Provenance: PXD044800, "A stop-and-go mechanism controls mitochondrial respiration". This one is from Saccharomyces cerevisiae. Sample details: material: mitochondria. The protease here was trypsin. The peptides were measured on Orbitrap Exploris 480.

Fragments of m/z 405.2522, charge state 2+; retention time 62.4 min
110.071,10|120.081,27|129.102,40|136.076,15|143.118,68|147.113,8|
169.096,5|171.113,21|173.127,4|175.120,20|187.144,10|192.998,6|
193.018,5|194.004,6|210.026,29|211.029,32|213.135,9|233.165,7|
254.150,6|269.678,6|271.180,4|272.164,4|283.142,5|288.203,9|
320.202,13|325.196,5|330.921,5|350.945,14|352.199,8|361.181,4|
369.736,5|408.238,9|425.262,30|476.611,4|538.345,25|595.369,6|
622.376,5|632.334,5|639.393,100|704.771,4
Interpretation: AVTLHLR [almost certain, 99%]
Modified residues: none; Molecular formula: C36H64N12O9; Backbone bonds with an ion: 6 of 6; Termini: one end was not made by the enzyme
Peak assignments: y5 = 639.393 | a2 = 143.118 | y3 = 425.262 | y4 = 538.345 | b2 = 171.113 | y1 = 175.120 | y5++ = 320.202 | H immonium = 110.071 | y2 = 288.203 | y3-NH3 = 408.238 | int(TLH) = 352.199 | b3-H2O = 254.150 | y4++ = 269.678 | y6++ = 369.736 | y5-NH3 = 622.376 | b3 = 272.164 | y2-NH3 = 271.180